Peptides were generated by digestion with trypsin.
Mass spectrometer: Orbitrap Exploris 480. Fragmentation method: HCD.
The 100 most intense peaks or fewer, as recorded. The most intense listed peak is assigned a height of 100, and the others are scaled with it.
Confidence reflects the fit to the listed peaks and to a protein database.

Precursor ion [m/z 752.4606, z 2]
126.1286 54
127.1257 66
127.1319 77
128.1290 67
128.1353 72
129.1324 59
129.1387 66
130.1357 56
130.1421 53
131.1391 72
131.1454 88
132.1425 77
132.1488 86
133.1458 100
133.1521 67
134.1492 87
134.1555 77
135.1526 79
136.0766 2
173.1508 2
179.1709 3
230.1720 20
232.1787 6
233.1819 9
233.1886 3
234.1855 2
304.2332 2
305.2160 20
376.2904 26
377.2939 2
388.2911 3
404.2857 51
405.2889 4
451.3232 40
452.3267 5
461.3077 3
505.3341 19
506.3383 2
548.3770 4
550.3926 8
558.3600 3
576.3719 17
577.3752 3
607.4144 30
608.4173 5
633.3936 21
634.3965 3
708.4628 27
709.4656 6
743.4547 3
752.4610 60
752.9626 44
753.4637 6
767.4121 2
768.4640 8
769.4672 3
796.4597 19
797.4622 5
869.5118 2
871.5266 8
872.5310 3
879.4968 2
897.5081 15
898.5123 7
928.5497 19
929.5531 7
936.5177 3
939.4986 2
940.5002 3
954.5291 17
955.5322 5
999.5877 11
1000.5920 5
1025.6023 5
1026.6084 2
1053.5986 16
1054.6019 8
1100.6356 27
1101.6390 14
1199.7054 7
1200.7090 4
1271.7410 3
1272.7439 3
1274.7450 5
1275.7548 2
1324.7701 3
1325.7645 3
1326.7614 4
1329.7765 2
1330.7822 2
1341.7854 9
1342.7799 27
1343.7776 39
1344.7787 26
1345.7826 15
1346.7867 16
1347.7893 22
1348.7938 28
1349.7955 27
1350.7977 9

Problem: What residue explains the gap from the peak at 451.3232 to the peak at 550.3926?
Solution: They sit 99.0694 apart, and that matches valine (V) (residue mass 99.0684).

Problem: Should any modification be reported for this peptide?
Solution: Yes - a TMTpro tag on the N-terminus and a TMTpro tag on K9.

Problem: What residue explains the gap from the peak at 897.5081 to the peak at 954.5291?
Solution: With a residue mass of 57.0215, glycine (G) matches the gap of 57.0210.

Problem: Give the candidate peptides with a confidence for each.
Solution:
#1 (+304.21)-VTAGYTGVK(+304.21) | 0.99

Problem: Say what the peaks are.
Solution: 451.3232: y1, 550.3926: y2, 607.4144: y3, 708.4628: y4, 871.5266: y5, 928.5497: y6, 999.5877: y7, 1100.6356: y8, 404.2857: b1, 505.3341: b2, 576.3719: b3, 633.3936: b4, 796.4597: b5, 897.5081: b6, 954.5291: b7, 1053.5986: b8, 558.3600: b3-H2O, 879.4968: b6-H2O, 936.5177: b7-H2O, 376.2904: a1, 548.3770: a3, 768.4640: a5, 869.5118: a6, 1025.6023: a8, 743.4547: prec-H2O 2+, 752.4610: prec 2+, 136.0766: imm(Y), 305.2160: tag ion, 126.1286: reporter ion, 127.1257: reporter ion, 127.1319: reporter ion, 128.1290: reporter ion, 128.1353: reporter ion, 129.1324: reporter ion, 129.1387: reporter ion, 130.1357: reporter ion, 130.1421: reporter ion, 131.1391: reporter ion, 131.1454: reporter ion, 132.1425: reporter ion, 132.1488: reporter ion, 133.1458: reporter ion, 133.1521: reporter ion, 134.1492: reporter ion, 134.1555: reporter ion, 135.1526: reporter ion, 377.2939: a1 M+1, 405.2889: b1 M+1, 452.3267: y1 M+1, 506.3383: b2 M+1, 577.3752: b3 M+1, 608.4173: y3 M+1, 634.3965: b4 M+1, 709.4656: y4 M+1, 752.9626: prec 2+ M+1, 753.4637: prec 2+ M+2, 769.4672: a5 M+1, 797.4622: b5 M+1, 872.5310: y5 M+1, 898.5123: b6 M+1, 929.5531: y6 M+1, 955.5322: b7 M+1, 1000.5920: y7 M+1, 1026.6084: a8 M+1, 1054.6019: b8 M+1, 1101.6390: y8 M+1

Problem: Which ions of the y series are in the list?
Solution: y1, y2, y3, y4, y5, y6, y7 and y8.